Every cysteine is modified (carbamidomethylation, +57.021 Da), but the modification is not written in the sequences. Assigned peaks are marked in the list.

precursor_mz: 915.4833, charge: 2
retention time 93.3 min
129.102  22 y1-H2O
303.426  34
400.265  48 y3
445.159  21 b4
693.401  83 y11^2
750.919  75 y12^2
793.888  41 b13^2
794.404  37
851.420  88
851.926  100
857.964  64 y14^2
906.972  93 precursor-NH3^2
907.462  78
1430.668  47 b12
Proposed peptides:
  DVDDLIVQFRNDRPK, 90%
Modifications: none
Formula: C79H128N24O26
Matched intensity: 59%
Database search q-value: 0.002
Protein: Hydrolase (BATR1942_03085, A0ABN3Z6U3)
Position in protein: 141-155

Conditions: Sample: Bacillus atrophaeus ATCC 9372. Conditions of this sample: strain: ATCC 9372; material: spores; extract: SDS-PAGE single band, trypsin digest. Proteolytic enzyme: trypsin. The instrument was Q Exactive HF.